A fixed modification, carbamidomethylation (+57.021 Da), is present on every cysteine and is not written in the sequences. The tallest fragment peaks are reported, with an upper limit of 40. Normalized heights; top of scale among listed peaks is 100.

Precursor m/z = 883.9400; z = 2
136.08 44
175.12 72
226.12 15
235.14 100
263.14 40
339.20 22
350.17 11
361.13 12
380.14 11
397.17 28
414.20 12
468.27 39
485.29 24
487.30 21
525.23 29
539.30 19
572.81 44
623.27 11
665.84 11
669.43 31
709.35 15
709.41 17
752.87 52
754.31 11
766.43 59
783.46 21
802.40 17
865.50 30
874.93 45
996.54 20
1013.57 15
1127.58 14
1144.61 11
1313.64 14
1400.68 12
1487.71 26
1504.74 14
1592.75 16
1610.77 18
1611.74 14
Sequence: YVSSGEMMVGGLAPGRR
Assignment confidence: 0.99
Not ruled out: none
PTMs: none
Calculated mass: 1765.8604 Da
Protein: Glial fibrillary acidic protein (GFAP, P14136)
Position in protein: 14-30
Species: Homo sapiens
Order taken from the database: G5-E6, M8-V9, G10-A13, P14-R16
Assignments:
136.08: imm(Y)
175.12: y1
226.12: int. APG
235.14: a2
263.14: b2
339.20: int. GLAP
350.17: b3
361.13: int. SSGE
468.27: y4-NH3
485.29: y4
539.30: y5-NH3
572.81: y11^2+
623.27: b6
665.84: y13^2+
709.35: y14^2+
709.41: y7-NH3
752.87: y15^2+
754.31: b7
766.43: y8-NH3
783.46: y8
802.40: y16^2+
865.50: y9-NH3
874.93: precursor-H2O^2+
996.54: y10-NH3
1013.57: y10
1127.58: y11-NH3
1144.61: y11
1313.64: y13-NH3
1400.68: y14-NH3
1487.71: y15-NH3
1504.74: y15
1592.75: b16

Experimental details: Sample organism: Homo sapiens. Conditions of this sample: clinical group: histologically normal; time: adult; material: spinal cord; extract: basic reversed-phase peptide fractionation; method: basic reversed-phase fractionation, LTQ Orbitrap Elite; fraction: 17. These are HCD spectra.